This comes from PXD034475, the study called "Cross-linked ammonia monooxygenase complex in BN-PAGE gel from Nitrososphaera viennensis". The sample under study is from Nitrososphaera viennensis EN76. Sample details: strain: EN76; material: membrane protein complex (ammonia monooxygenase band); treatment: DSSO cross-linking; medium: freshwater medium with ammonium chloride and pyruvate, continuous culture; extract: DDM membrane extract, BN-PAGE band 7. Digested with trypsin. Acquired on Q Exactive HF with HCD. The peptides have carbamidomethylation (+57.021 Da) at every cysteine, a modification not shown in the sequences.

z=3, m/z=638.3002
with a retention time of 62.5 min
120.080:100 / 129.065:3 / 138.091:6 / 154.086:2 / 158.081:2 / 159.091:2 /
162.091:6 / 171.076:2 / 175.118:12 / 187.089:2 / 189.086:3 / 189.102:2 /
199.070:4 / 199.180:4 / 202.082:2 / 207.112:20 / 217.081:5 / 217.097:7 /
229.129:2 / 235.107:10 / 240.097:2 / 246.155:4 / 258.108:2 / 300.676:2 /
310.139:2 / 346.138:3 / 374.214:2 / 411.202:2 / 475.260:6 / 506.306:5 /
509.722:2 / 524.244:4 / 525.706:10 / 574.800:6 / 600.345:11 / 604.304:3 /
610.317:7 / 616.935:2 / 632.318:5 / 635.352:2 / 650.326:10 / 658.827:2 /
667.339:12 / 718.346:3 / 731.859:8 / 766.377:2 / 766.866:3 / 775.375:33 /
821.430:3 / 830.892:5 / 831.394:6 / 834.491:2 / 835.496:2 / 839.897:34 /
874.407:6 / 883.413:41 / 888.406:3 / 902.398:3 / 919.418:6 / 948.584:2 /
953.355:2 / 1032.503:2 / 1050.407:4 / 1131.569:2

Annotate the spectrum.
[(175.118, "y1"), (246.155, "y2"), (506.306, "y4"), (635.352, "y5"), (821.430, "y6"), (574.800, "y9^2"), (610.317, "y10^2"), (667.339, "y11^2"), (731.859, "y12^2"), (775.375, "y13^2"), (839.897, "y14^2"), (883.413, "y15^2"), (235.107, "b2"), (229.129, "y2-NH3"), (1131.569, "y9-NH3"), (658.827, "y11-NH3^2"), (766.377, "y13-H2O^2"), (766.866, "y13-NH3^2"), (830.892, "y14-H2O^2"), (874.407, "y15-H2O^2"), (217.097, "b2-H2O"), (346.138, "b3-H2O"), (207.112, "a2"), (129.065, "int. AG"), (189.086, "int. SE-CO"), (199.070, "int. SE-H2O"), (217.081, "int. SE"), (120.080, "imm(F)"), (159.091, "imm(W)"), (831.394, "y14-H2O^2+i")]

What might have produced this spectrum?
FSESENAGNRWEFLAR
Assignment confidence: secure, 99%
Other candidates: none found

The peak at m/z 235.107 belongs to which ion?
m/z 235.107: b2, the first 2 residues (FS), charge 1+.

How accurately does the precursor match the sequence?
The error is -4.0 ppm, given a calculated m/z of 638.3027.